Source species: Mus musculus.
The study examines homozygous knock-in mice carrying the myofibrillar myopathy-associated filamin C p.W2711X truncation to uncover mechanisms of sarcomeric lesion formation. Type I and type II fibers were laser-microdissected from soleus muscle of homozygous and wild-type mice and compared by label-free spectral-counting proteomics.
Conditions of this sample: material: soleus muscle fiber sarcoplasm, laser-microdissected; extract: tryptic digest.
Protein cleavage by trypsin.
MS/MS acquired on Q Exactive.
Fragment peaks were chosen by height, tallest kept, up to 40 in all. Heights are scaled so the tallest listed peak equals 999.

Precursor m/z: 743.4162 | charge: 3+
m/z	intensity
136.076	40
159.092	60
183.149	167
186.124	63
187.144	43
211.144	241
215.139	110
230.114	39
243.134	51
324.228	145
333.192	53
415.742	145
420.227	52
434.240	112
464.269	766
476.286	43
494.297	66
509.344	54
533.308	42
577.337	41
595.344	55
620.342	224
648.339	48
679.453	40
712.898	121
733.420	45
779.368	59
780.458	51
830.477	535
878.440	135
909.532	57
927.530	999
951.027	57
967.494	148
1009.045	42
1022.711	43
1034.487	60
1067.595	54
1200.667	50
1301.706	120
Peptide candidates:
1) GKPLILEGTFSGTPPISVTWK	0.99
Modifications: none
Molecular formula: C105H166N24O29
Monoisotopic mass: 2227.2253 Da
Error: +0.7 ppm
Intensity explained: 80%
Backbone bonds with an ion: 11 of 20
Protein: Titin (Ttn, A2ASS6)
Location: 8770-8790
Species: Mus musculus
Neutral mass: 2227.227 Da
Residues the ladder does not order: G1-K2, P3-I5, L6-T9, F10-G12, W20-K21
Peaks accounted for: 927.530 y8, 464.269 y8²⁺, 830.477 y7, 211.144 int. PL, 620.342 y5, 183.149 int. PL-CO, 415.742 y7²⁺, 324.228 int. PLI, 1301.706 b13, 434.240 y3, 215.139 int. LE-CO, 494.297 int. PPISV, 186.124 b2, 159.092 imm. W, 909.532 b9, 595.344 int. PPISVT, 509.344 b5, 1067.595 y10-H2O, 333.192 y2, 243.134 int. LE, 1200.667 b12, 733.420 y6, 533.308 y4